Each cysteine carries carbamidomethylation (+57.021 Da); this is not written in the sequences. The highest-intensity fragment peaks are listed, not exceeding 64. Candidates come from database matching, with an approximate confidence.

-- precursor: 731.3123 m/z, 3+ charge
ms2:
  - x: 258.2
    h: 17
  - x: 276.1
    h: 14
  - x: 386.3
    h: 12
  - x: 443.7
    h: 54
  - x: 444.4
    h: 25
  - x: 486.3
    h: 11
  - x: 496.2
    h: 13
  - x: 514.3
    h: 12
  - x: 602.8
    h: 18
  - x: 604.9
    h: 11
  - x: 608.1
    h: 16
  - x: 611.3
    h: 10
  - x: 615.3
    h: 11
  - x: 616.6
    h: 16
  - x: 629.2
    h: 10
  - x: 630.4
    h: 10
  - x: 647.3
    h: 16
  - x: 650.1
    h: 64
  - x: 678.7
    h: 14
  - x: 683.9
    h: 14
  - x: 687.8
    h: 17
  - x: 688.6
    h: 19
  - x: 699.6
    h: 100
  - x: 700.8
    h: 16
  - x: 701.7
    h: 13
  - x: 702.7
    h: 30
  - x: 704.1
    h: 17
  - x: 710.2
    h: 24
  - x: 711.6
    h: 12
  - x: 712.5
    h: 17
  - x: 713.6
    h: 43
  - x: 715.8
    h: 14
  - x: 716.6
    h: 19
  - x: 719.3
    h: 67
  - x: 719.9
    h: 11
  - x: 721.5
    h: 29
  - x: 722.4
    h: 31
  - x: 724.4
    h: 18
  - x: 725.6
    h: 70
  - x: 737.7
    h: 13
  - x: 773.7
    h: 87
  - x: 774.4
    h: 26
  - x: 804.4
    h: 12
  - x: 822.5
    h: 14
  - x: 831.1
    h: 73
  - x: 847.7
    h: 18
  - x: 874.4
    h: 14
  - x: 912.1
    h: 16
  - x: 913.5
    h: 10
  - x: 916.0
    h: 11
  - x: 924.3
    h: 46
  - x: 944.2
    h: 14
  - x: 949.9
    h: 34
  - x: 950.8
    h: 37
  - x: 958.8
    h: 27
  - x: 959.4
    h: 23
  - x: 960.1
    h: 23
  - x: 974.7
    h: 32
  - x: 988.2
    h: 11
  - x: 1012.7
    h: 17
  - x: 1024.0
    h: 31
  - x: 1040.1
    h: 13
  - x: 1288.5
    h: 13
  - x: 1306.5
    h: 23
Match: EDTWDGDEKDDDRPIEEK
ID confidence: 99%
Competing matches: none
PTMs: none | Elemental formula: C90H134N24O40 | Monoisotopic mass: 2190.9189 Da | Error: -1.8 ppm | Bonds covered: 11 of 17 | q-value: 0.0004 | Order not fixed by the main ion series: E8-D11, P14-E16, E17-K18
What each peak is: [(258.2, "y2-H2O"), (276.1, "y2"), (386.3, "y6++"), (443.7, "y7++"), (514.3, "b4-H2O"), (615.3, "y5"), (616.6, "y15+++"), (629.2, "b5-H2O"), (647.3, "b5"), (650.1, "y16+++"), (687.8, "y11++"), (688.6, "y17+++"), (704.1, "b6"), (711.6, "b12++"), (725.6, "precursor-H2O+++"), (773.7, "y13++"), (831.1, "y14++"), (924.3, "y15++"), (949.9, "b16-H2O++"), (958.8, "b16++"), (974.7, "y16++"), (1288.5, "b11-H2O"), (1306.5, "b11")]

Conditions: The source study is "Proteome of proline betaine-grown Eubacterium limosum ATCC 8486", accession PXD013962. Sampled organism(s): Eubacterium limosum. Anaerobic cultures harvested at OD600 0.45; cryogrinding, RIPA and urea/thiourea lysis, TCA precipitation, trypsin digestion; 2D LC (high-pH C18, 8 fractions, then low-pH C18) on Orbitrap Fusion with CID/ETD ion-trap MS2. The sample: strain: ATCC 8486; material: cells; medium: defined medium with 50 mM proline betaine; treatment: growth substrate proline betaine. enzyme=trypsin. Instrument: Orbitrap Fusion. MS2 resolution: low (0.5 m/z tolerance).